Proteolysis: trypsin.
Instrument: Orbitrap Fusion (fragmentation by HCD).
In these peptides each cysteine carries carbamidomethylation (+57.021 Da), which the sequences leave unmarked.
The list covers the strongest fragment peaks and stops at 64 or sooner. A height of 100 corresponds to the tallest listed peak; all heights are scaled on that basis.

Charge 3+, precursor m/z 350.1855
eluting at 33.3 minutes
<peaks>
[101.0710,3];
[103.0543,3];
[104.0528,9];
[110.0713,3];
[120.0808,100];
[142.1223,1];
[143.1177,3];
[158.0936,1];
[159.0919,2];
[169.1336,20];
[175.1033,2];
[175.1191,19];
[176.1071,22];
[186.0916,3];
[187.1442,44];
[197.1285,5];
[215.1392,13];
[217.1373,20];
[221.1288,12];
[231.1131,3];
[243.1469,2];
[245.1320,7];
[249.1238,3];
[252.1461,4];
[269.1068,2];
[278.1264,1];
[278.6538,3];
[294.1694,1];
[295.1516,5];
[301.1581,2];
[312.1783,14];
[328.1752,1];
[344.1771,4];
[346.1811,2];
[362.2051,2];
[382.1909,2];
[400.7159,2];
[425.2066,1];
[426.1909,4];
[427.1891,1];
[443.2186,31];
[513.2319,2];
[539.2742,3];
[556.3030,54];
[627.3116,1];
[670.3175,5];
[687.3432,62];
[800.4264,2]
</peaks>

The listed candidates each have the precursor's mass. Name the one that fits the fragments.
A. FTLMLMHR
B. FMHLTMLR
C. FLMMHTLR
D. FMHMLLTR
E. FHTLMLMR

Answer: A, FTLMLMHR. Matched b and y fragment ions: 11 for A, 1 for B, 1 for C, 1 for D and 1 for E.

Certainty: confident
Peak assignments: 104.0528 [imm M], 110.0713 [imm H], 120.0808 [imm F], 158.0936 [y(1)-NH3], 175.1191 [y(1)], 187.1442 [int TL-CO], 197.1285 [int TL-H2O], 215.1392 [int TL], 217.1373 [int LM-CO], 221.1288 [a(2)], 231.1131 [b(2)-H2O], 245.1320 [int LM], 249.1238 [b(2)], 269.1068 [int MH], 278.6538 [y(4)^2+], 294.1694 [y(2)-H2O], 295.1516 [y(2)-NH3], 312.1783 [y(2)], 344.1771 [y(5)^2+], 346.1811 [int TLM], 362.2051 [b(3)], 382.1909 [int LMH], 400.7159 [y(6)^2+], 425.2066 [y(3)-H2O], 426.1909 [y(3)-NH3], 443.2186 [y(3)], 513.2319 [int MLMH], 539.2742 [y(4)-NH3], 556.3030 [y(4)], 670.3175 [y(5)-NH3], 687.3432 [y(5)], 800.4264 [y(6)]